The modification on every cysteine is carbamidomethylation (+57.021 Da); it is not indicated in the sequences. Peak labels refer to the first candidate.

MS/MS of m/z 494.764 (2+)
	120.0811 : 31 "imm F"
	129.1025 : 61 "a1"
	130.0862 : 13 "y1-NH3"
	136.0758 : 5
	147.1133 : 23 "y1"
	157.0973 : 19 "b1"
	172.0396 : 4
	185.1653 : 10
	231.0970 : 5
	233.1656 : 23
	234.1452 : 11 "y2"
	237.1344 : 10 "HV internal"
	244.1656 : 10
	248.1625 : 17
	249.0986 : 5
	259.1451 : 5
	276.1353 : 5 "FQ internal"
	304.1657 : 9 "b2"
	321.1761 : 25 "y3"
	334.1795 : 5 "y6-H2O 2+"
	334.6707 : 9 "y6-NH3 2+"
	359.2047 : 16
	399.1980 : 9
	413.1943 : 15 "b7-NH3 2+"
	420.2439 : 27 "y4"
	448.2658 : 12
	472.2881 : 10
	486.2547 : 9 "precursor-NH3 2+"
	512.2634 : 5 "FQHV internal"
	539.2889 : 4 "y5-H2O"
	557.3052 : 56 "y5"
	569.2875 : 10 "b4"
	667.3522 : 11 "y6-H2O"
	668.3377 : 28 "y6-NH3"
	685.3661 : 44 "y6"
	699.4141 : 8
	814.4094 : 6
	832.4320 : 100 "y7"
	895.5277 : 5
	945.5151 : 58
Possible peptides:
* (+43.01)-LFQHVSSK	0.85
From protein: Uncharacterized protein LOC113494674 (LOC113494674, A0A7E5VKN5) | Protein positions: 407-414 | Stretches of unproven order: none

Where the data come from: The study's record names Spodoptera frugiperda and Trichoplusia ni. Conditions of this sample: strain: High Five; material: cells; extract: tryptic peptides, high pH reversed-phase prefractionated; method: MaxQuant Andromeda peak list, HCD FTMS. Digested with trypsin. Note that fragments of known charge are reported as if singly charged.